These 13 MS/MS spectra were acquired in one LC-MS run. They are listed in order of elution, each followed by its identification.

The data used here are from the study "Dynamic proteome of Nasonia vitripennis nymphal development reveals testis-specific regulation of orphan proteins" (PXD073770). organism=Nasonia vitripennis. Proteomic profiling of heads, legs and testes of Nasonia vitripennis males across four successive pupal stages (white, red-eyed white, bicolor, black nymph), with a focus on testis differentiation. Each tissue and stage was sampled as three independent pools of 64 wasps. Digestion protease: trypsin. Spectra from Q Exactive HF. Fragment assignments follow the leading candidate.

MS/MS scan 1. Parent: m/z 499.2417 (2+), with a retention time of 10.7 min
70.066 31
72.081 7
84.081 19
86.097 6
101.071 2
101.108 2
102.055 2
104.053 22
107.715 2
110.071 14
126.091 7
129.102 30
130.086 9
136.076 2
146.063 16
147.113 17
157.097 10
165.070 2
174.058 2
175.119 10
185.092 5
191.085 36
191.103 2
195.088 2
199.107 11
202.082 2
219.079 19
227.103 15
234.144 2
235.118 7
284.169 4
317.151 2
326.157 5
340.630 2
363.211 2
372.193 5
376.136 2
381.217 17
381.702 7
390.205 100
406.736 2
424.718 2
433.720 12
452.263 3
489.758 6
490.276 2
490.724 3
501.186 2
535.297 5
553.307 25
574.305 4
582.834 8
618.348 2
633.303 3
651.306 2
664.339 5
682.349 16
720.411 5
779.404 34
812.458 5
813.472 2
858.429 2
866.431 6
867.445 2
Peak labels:
70.066 P immonium
84.081 K-NH3 immonium
101.108 K immonium
102.055 E immonium
104.053 M immonium
110.071 H immonium
129.102 y_1-H2O
130.086 y_1-NH3
147.113 y_1
157.097 int. SP-CO
185.092 int. SP
191.085 a_2
199.107 int. PE-CO
219.079 b_2
227.103 int. PE
235.118 int. PH
284.169 y_2
363.211 y_3-H2O
381.217 y_3
390.205 y_7++
424.718 y_8-H2O++
433.720 y_8++
452.263 y_4
490.724 parent-NH3++
535.297 y_5-H2O
553.307 y_5
664.339 y_6-H2O
682.349 y_6
779.404 y_7
866.431 y_8
Suggested sequence: MSPETAPHK
Est. probability: 99%
Intensity explained: 78%
Bond coverage: 8 of 8
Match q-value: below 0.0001
Order taken from the database: none

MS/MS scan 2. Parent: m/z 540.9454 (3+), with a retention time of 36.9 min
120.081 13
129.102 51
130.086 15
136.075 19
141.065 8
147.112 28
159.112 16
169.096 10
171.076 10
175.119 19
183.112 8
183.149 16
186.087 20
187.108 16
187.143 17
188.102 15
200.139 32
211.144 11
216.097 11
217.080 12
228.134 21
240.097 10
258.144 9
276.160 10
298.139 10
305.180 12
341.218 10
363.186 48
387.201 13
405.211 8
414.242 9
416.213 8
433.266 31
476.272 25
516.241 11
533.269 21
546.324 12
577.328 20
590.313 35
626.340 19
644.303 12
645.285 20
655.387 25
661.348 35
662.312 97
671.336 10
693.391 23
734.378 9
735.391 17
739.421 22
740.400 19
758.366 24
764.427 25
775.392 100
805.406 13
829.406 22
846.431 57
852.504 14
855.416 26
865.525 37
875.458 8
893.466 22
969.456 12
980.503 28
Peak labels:
120.081 F immonium
129.102 y_1-H2O
130.086 y_1-NH3
147.112 y_1
186.087 int. AN
200.139 int. NI-CO
217.080 int. SE
228.134 int. NI
258.144 y_2-H2O
363.186 y_3
387.201 b_3-H2O
405.211 b_3
476.272 y_4
516.241 b_4-NH3
533.269 b_4
590.313 y_5
644.303 b_5-H2O
645.285 b_5-NH3
661.348 y_6
662.312 b_5
758.366 b_6-NH3
775.392 b_6
829.406 b_7-NH3
846.431 b_7
Suggested sequence: KFEQELANANISEK
Est. probability: 99%
Intensity explained: 53%
Bond coverage: 10 of 13
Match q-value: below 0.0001
Order taken from the database: K1-E3, S12-E13
Probable co-eluting peptide: VSEAFIQTGK/2 at m/z 540.29, with b_2 187.108, y_3 305.180, y_5 546.324, y_6 693.391, y_7 764.427, y_8 893.466, y_9 980.503

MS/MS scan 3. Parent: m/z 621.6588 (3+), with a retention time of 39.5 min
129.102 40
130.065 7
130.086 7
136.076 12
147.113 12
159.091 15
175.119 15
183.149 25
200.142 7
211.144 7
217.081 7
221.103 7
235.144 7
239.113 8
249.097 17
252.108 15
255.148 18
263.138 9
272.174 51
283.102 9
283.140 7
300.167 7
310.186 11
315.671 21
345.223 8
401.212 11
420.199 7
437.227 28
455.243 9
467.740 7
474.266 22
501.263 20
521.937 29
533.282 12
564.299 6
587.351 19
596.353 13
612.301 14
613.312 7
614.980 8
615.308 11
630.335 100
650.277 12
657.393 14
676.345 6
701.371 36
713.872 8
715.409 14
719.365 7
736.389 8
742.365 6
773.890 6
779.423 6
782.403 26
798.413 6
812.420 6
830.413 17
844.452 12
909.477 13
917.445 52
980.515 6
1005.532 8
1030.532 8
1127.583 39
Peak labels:
159.091 W immonium
175.119 y_1
183.149 int. PI-CO
211.144 int. PI
217.081 int. SE
252.108 int. HN
255.148 y_2-NH3
272.174 y_2
300.167 b_2
315.671 y_5++
437.227 b_3
521.937 y_14+++
533.282 y_4
564.299 y_10++
613.312 y_5-NH3
630.335 y_5
701.371 y_6
713.872 y_13++
719.365 b_6-NH3
736.389 b_6
773.890 y_14-NH3++
782.403 y_14++
830.413 y_7
917.445 y_8
1030.532 y_9
1127.583 y_10
Suggested sequence: WIHNGKPISEAPFNPR
Est. probability: 99%
Intensity explained: 58%
Bond coverage: 11 of 15
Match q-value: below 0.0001
Order taken from the database: W1-I2, N4-K6, F13-N14

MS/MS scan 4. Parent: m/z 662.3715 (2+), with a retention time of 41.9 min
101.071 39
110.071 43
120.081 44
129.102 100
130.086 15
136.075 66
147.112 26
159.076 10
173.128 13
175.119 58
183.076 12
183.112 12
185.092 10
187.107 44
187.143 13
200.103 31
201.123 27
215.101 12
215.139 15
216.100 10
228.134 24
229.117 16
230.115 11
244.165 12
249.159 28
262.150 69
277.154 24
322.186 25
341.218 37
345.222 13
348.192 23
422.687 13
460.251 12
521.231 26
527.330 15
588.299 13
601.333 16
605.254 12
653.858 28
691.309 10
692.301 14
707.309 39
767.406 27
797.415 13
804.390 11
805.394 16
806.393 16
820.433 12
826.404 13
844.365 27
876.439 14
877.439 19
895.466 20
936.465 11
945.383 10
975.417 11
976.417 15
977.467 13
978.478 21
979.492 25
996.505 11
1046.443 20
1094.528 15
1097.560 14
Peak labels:
175.119 y_1
345.222 y_3
527.330 b_5
653.858 parent-NH3++
797.415 y_7
Suggested sequence: RGSLIPPEELGR
Est. probability: 90%
Intensity explained: 9%
Bond coverage: 3 of 11
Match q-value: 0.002
Order taken from the database: R1-I5, P6-E9, L10-G11
Probable co-eluting peptide: IYAMHWGSDSR/2 at m/z 661.80, with y_2 262.150, b_2 277.154, b_3 348.192, y_5 521.231, y_6 707.309, y_7 844.365, y_9 1046.443

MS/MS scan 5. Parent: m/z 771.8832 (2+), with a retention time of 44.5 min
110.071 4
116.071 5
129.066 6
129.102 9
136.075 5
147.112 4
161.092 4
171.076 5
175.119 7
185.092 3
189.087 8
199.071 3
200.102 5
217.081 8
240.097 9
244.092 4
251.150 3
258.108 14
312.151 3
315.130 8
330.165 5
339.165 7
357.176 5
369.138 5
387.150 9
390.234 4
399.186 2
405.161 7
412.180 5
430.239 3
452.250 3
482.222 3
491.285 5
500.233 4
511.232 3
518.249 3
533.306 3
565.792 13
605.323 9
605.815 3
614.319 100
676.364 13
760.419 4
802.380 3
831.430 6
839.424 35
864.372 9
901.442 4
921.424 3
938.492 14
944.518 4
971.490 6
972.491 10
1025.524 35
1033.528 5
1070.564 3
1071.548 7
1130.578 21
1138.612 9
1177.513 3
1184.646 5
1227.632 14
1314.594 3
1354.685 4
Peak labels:
129.102 y_1-H2O
136.075 Y immonium
147.112 y_1
161.092 a_2
171.076 b_2-H2O
189.087 b_2
258.108 b_3-H2O
330.165 int. SEL
387.150 b_4-H2O
390.234 y_4
405.161 b_4
491.285 y_5
500.233 b_5-H2O
518.249 b_5
605.323 y_6
676.364 y_7
839.424 y_8
938.492 y_9
1025.524 y_10
1138.612 y_11
1354.685 y_13
Suggested sequence: STSELSVYANTGSVK
Est. probability: 99%
Intensity explained: 38%
Bond coverage: 10 of 14
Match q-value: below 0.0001
Order taken from the database: S1-T2, S3-E4, G12-V14
Probable co-eluting peptide: AGADPPGSENLTGLSR/2 at m/z 771.38, with b_2 129.066, y_1 175.119, b_3 200.102, b_4 315.130, b_5 412.180, y_5 533.306, y_10 1033.528, y_11 1130.578, y_12 1227.632

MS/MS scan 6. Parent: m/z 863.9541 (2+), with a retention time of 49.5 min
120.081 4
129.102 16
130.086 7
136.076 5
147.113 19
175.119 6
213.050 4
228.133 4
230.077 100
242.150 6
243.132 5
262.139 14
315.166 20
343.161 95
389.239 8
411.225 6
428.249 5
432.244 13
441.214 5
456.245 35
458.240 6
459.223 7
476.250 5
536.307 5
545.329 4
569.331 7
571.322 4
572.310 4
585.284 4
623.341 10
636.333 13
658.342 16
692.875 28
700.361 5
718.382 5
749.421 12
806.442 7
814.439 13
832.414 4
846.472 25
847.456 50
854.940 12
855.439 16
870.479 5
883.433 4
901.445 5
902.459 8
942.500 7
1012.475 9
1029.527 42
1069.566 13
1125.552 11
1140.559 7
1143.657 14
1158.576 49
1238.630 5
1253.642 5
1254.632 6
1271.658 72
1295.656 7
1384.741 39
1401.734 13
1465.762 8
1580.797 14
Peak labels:
129.102 y_1-H2O
130.086 y_1-NH3
147.113 y_1
213.050 b_2-NH3
228.133 int. NI
230.077 b_2
243.132 int. LE
262.139 y_2
315.166 a_3
343.161 b_3
428.249 a_4
432.244 y_4
456.245 b_4
569.331 b_5
636.333 y_11++
658.342 y_6
692.875 y_12++
749.421 y_13++
806.442 y_14++
814.439 y_7
854.940 parent-H2O++
855.439 parent-NH3++
942.500 y_8
1029.527 y_9
1069.566 b_9
1140.559 y_10-H2O
1158.576 y_10
1253.642 y_11-H2O
1254.632 y_11-NH3
1271.658 y_11
1295.656 b_11
1384.741 y_12
1465.762 b_13
1580.797 b_14
Suggested sequence: DNIILESQRPEGLDK
Est. probability: 99%
Intensity explained: 74%
Bond coverage: 12 of 14
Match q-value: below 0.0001
Order taken from the database: P10-E11, G12-L13

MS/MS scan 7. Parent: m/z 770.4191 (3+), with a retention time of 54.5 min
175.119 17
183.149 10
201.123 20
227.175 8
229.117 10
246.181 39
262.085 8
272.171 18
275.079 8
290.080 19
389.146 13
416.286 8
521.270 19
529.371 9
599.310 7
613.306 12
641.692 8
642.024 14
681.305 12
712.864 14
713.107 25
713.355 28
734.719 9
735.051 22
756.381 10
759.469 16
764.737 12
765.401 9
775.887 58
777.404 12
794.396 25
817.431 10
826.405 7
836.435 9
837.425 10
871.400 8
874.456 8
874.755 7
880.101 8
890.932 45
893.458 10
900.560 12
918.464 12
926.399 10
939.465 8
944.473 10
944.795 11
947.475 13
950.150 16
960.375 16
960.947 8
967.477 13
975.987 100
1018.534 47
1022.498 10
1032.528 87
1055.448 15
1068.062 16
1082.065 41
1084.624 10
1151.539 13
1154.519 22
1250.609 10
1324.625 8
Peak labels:
201.123 int. ID-CO
229.117 int. ID
246.181 y_2
416.286 y_4
529.371 y_5
613.306 b_10++
641.692 y_17+++
642.024 y_17+++ isotope
756.381 b_6
764.737 parent-NH3+++
775.887 b_13++
826.405 b_14++
890.932 b_15++
947.475 b_16++
967.477 b_17-NH3++
975.987 b_17++
1032.528 b_18++
1082.065 b_19++
1084.624 y_10
Suggested sequence: AWENRVPSREPIDTEIGIVK
Est. probability: 90%
Intensity explained: 46%
Bond coverage: 10 of 19
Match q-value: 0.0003
Order taken from the database: A1-E3, N4-V6, P7-E10, P11-D13
Probable co-eluting peptide: GC[+57.0215]GIVEFEDSDSVK/2 at m/z 771.34, with b_3 275.079, y_9 1055.448, y_10 1154.519, y_12 1324.625

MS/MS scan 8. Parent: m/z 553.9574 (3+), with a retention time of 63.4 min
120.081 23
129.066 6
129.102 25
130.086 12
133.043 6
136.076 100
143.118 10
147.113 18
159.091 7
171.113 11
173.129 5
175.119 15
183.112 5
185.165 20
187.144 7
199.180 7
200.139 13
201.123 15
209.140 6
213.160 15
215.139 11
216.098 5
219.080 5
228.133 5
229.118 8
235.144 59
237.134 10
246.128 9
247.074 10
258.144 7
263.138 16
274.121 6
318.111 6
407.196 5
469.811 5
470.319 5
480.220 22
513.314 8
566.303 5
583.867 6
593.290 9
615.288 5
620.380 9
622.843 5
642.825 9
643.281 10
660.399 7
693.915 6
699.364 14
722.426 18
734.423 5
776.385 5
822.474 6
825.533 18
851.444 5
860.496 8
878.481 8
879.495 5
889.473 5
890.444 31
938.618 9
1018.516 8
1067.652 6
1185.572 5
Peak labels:
129.102 y_1-H2O
130.086 y_1-NH3
136.076 Y immonium
147.113 y_1
159.091 W immonium
235.144 a_2
258.144 y_2-H2O
263.138 b_2
407.196 y_3
593.290 y_10++
642.825 y_11++
699.364 y_12++
890.444 y_7
1185.572 y_10
Suggested sequence: YVLVASHPSWLMEK
Est. probability: 90%
Intensity explained: 42%
Bond coverage: 6 of 13
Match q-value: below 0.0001
Order taken from the database: Y1-V2, A5-H7, P8-L11, M12-E13
Probable co-eluting peptide: MDAVLIELEQSEKR/3 at m/z 554.29, with y_1 175.119, b_2 247.074, b_3 318.111, y_6 776.385, y_7 889.473, y_8 1018.516

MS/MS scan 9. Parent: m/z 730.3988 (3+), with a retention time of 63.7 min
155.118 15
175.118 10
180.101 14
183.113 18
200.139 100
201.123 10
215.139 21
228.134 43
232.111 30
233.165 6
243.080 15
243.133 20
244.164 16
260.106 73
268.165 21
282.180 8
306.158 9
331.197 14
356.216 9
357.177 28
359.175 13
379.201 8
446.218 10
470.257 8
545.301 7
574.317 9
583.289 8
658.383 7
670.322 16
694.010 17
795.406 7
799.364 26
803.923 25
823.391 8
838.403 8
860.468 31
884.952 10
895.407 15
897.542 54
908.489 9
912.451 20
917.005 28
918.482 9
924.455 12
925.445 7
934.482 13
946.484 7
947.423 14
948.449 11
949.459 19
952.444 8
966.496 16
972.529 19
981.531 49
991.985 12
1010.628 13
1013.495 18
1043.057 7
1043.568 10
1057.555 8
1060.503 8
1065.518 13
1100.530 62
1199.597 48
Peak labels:
200.139 a_2
228.134 b_2
244.164 y_2
331.197 y_3
356.216 int. IEL
357.177 b_3
446.218 y_4
470.257 b_4
574.317 y_5
795.406 y_14-NH3++
803.923 y_14++
860.468 y_15++
897.542 y_8
908.489 y_16-NH3++
917.005 y_16++
972.529 y_17-H2O++
981.531 y_17++
1010.628 y_9
Suggested sequence: NIELLTEDNHLPIIKDSPK
Est. probability: 99%
Intensity explained: 39%
Bond coverage: 10 of 18
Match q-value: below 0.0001
Order taken from the database: N1-I2, T6-H10, P12-I14, P18-K19
Probable co-eluting peptide: VC[+57.0215]VSTIESGFMTK/2 at m/z 729.85, with b_2 260.106, b_3 359.175, y_3 379.201, y_5 583.289, y_6 670.322, y_7 799.364, y_8 912.451, y_9 1013.495, y_10 1100.530, y_11 1199.597

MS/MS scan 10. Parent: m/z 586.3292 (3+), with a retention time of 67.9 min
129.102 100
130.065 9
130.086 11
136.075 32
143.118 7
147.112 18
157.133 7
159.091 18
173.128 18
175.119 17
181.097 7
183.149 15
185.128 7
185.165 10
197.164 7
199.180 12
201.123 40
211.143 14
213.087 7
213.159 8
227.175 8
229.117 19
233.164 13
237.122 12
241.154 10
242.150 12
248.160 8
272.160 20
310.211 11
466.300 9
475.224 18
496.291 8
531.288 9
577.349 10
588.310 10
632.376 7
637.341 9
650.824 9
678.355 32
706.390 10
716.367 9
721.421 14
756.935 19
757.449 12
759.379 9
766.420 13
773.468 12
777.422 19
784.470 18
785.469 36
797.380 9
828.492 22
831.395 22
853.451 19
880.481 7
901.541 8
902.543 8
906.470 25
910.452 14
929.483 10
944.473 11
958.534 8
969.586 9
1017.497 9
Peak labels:
129.102 y_1-H2O
130.086 y_1-NH3
147.112 y_1
159.091 W immonium
211.143 b_2-NH3
531.288 y_5
678.355 y_6
777.422 y_7
906.470 y_8
1017.497 y_9-NH3
Suggested sequence: VKPIVWQEVFNNGVK
Est. probability: 90%
Intensity explained: 27%
Bond coverage: 5 of 14
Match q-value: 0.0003
Order taken from the database: V1-Q7, N11-V14
Probable co-eluting peptide: DLLDQIGEGGR/2 at m/z 586.80, with y_1 175.119, b_2 229.117, y_5 475.224, y_6 588.310, y_7 716.367, y_8 831.395, y_9 944.473

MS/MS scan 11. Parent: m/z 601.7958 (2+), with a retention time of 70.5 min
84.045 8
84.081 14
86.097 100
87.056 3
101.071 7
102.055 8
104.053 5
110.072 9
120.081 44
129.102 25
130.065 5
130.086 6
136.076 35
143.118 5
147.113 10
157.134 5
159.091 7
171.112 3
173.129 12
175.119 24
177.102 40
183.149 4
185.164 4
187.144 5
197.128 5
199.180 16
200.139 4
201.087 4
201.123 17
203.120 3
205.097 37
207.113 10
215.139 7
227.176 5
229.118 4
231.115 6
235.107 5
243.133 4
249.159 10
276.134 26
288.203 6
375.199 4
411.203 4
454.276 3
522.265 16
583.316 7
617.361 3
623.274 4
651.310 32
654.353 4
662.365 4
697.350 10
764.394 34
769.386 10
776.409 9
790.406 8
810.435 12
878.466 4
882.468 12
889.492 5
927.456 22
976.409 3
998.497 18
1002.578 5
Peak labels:
84.045 E-H2O immonium
86.097 L/I immonium
102.055 E immonium
120.081 F immonium
136.076 Y immonium
175.119 y_1
177.102 a_2
201.087 int. AE
205.097 b_2
207.113 int. AY-CO
215.139 int. IE-CO
235.107 int. AY
243.133 int. IE
276.134 b_3
375.199 y_3
522.265 y_4
651.310 y_5
764.394 y_6
927.456 y_7
998.497 y_8
Suggested sequence: GFAYIEFAER
Est. probability: 99%
Intensity explained: 61%
Bond coverage: 7 of 9
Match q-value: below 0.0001
Order taken from the database: G1-F2, A8-E9

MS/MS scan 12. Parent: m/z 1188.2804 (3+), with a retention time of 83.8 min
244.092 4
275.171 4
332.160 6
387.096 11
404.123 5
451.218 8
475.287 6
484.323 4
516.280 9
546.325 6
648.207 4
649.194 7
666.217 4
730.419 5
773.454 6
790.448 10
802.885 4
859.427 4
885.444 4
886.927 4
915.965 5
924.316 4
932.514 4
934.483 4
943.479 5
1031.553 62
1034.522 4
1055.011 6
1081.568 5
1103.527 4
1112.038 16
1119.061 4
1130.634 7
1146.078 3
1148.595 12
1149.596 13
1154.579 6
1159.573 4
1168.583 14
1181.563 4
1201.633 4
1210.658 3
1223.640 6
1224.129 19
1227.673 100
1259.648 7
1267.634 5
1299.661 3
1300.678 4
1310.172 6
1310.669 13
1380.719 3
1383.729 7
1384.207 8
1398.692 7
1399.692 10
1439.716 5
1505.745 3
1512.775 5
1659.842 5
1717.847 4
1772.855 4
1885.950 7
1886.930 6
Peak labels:
332.160 b_3-H2O
451.218 b_4
516.280 y_10++
546.325 y_5
790.448 y_7
802.885 b_14++
859.427 b_15++
915.965 b_16++
1031.553 y_10
1055.011 b_18++
1103.527 b_19-NH3++
1112.038 b_19++
1130.634 y_11
1159.573 b_20-H2O++
1168.583 b_20++
1210.658 y_12-NH3
1227.673 y_12
1717.847 b_15
Suggested sequence: VSYTPFEEGKHTIDILYDNIPVPGSPFSVNVK
Est. probability: 90%
Intensity explained: 50%
Bond coverage: 11 of 31
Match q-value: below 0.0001
Order taken from the database: V1-T4, P5-D14, Y17-D18, P23-S25, P26-F27, S28-K32

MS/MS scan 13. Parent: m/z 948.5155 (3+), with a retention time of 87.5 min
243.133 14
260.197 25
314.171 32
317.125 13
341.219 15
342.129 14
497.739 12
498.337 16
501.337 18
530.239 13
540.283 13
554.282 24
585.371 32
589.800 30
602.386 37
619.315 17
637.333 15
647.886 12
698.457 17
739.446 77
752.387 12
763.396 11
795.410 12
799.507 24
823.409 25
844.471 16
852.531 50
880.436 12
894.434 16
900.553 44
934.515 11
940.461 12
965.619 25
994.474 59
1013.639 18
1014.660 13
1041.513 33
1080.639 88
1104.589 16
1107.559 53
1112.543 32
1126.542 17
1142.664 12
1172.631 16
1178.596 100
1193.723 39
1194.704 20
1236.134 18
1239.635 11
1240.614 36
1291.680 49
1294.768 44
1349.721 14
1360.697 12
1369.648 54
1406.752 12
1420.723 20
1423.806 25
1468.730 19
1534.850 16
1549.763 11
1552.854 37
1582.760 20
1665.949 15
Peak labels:
243.133 int. IE
260.197 y_2
314.171 b_3
497.739 b_9++
501.337 y_5
554.282 b_10++
589.800 b_11++
602.386 y_6
619.315 b_6-H2O
637.333 b_6
647.886 y_12++
739.446 y_7
795.410 a_7
823.409 b_7
852.531 y_8
880.436 b_8
965.619 y_9
994.474 b_9
1080.639 y_10
1107.559 b_10
1172.631 y_21++
1178.596 b_11
1193.723 y_11
1236.134 b_23++
1291.680 b_12
1294.768 y_12
1420.723 b_13
1423.806 y_13
1534.850 y_14-H2O
1549.763 b_14
1552.854 y_14
1665.949 y_15
Suggested sequence: AIEVSHWGNIAIEETIDLLHTGALLK
Est. probability: 99%
Intensity explained: 62%
Bond coverage: 20 of 25
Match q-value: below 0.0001
Order taken from the database: A1-E3, V4-S5, G22-A23, L25-K26